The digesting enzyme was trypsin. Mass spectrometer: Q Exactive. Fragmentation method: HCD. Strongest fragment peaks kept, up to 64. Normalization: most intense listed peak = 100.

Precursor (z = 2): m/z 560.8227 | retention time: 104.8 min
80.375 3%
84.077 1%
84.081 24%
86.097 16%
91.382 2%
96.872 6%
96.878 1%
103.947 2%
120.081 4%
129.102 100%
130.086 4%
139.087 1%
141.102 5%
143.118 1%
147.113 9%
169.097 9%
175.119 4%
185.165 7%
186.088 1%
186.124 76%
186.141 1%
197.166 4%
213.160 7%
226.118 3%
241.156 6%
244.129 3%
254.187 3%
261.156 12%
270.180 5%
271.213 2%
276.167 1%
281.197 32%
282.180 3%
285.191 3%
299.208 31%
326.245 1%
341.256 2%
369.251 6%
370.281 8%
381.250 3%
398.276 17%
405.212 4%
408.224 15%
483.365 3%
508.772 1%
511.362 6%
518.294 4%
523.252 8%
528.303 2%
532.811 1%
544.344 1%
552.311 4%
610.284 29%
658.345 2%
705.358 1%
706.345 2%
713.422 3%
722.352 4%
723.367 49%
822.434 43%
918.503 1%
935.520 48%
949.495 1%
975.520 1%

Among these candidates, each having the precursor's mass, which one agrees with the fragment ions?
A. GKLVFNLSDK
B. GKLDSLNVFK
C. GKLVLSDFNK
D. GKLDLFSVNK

C, sequence GKLVLSDFNK.

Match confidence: 99%
Peak labels: y1-H2O (129.102) | b2 (186.124) | y6 (723.367) | y8 (935.520) | y7 (822.434) | b3-H2O (281.197) | b3 (299.208) | y5 (610.284) | immonium K-NH3 (84.081) | b4 (398.276) | immonium L/I (86.097) | y3 (408.224) | y2 (261.156) | y1 (147.113) | b2-NH3 (169.097) | y4 (523.252) | a4 (370.281) | int(LV-CO) (185.165) | int(LV) (213.160) | b5 (511.362) | y1-NH3 (130.086) | immonium F (120.081) | parent-NH3^2 (552.311) | y2-NH3 (244.129) | b3-NH3 (282.180) | a5 (483.365) | b7 (713.422) | b4-NH3 (381.250) | y6-NH3 (706.345) | a3 (271.213) | int(KLV) (341.256) | y6-H2O (705.358) | int(LVL) (326.245)